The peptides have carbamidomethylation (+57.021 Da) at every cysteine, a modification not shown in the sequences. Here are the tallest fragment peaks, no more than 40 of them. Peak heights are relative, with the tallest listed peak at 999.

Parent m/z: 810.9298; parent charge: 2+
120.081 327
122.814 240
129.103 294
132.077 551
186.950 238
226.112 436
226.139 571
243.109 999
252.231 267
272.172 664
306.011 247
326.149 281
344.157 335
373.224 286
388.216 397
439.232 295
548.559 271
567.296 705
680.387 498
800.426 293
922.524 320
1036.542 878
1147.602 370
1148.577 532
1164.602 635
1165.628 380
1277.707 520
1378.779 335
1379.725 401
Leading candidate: NQTLQNEILGHTPR (99%)
Molecular formula: C68H113N23O23 | Error: +4.4 ppm | Bond coverage: 9 of 13 | Source protein: Spectrin beta chain, erythrocytic (SPTB, P11277) | Location: 1520-1533 | Neutral mass: 1619.845 Da
Peak assignments: 272.172 y2, 373.224 y3, 567.296 y5, 680.387 y6, 922.524 y8, 1036.542 y9, 1164.602 y10, 1277.707 y11, 243.109 b2, 344.157 b3, 1147.602 y10-NH3, 326.149 b3-H2O, 439.232 b4-H2O

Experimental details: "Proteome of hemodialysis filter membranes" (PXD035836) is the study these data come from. Derived from Homo sapiens. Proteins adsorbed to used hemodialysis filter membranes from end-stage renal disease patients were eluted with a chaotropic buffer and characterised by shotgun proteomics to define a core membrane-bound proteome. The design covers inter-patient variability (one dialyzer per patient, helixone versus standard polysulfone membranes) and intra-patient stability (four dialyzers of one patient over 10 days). The peptides come from proteins digested with trypsin. Fragmented by HCD.